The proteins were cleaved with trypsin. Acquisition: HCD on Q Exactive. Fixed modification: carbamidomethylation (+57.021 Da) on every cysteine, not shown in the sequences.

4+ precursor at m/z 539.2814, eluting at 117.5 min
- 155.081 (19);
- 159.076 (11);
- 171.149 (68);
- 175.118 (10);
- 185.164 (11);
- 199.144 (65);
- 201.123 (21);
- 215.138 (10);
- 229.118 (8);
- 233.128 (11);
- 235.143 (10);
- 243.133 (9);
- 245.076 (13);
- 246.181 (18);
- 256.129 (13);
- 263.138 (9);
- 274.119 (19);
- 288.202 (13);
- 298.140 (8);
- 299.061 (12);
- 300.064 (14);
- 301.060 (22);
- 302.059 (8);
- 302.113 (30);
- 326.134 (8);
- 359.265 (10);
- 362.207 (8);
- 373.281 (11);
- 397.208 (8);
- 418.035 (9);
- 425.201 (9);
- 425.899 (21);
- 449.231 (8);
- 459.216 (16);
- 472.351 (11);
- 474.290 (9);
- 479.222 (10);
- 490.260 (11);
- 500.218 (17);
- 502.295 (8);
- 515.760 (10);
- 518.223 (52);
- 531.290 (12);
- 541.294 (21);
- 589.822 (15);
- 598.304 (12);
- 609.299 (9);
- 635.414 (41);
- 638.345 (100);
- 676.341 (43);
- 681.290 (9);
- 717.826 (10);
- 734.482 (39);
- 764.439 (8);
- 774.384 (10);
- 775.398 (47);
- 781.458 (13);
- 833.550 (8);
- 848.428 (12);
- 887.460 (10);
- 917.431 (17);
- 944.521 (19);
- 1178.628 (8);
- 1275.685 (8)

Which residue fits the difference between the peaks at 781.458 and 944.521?
It works out to 163.063, which fits tyrosine (Y) (residue mass 163.063).

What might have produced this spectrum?
VVYPGTFDPPHYGHLDIVK
Reliability: 0.99

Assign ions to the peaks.
246.181	y2
359.265	y3
474.290	y4
781.458	y7
944.521	y8
541.294	y9(2+)
1178.628	y10
589.822	y10(2+)
1275.685	y11
638.345	y11(2+)
425.899	y11(3+)
848.428	y15(2+)
598.304	y16(3+)
199.144	b2
362.207	b3
171.149	a2
256.129	int(PGT)
518.223	int(PGTFD)

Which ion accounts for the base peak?
It is y11(2+) at m/z 638.345: the last 11 residues (PPHYGHLDIVK), charge 2+.

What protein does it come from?
Phosphopantetheine adenylyltransferase (coaD, O66614), residues 5 to 23.

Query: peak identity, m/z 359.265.
Peak m/z 359.265 -> y3: the last 3 residues (IVK), charge 1+.

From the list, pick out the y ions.
y2, y3, y4, y7, y8, y9, y10, y11, y15 and y16.